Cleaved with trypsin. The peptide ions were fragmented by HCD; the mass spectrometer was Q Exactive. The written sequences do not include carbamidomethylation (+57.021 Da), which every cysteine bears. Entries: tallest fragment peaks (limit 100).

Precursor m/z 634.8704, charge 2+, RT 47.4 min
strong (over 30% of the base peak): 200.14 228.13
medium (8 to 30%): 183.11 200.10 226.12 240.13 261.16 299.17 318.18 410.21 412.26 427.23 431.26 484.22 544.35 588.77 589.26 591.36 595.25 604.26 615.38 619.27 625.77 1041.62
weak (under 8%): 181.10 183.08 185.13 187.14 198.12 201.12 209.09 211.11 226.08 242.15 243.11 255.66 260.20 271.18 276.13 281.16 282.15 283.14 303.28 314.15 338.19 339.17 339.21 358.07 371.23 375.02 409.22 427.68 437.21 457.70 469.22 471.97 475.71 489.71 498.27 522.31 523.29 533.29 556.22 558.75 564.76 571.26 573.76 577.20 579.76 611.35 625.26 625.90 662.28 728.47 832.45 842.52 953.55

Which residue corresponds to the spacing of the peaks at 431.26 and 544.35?
The spacing comes out at 113.09. That corresponds to leucine or isoleucine (L/I), residue mass 113.08.

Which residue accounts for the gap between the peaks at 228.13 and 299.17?
Between the peaks lies a gap of 71.04, matching alanine (A), for which the residue mass is 71.04.

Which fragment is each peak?
y2 +NK (261.16); y3 +G (318.18); y4 +L (431.26); y5 +L (544.35); y6 +A (615.38); y7 +L (728.47); y8 +N (842.52); y10 +AQ (1041.62); b2 +NI (228.13); b3 +A (299.17); b4 +Q (427.23); y9-NH3 (953.55); b2-NH3 (211.11); b3-H2O (281.16); b3-NH3 (282.15); b4-H2O (409.22); b4-NH3 (410.21); a2 (200.14); a3 (271.18); IA internal (185.13); AQ internal (200.10); QN internal (243.11); AQN internal (314.15); NLAL internal (412.26)

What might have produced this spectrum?
1. NIAQNLALLGNK: almost certain, 99%

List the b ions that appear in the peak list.
b2, b3 and b4.

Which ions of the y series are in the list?
y2, y3, y4, y5, y6, y7, y8 and y10.

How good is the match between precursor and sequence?
+1.1 ppm, based on a calculated m/z of 634.8697.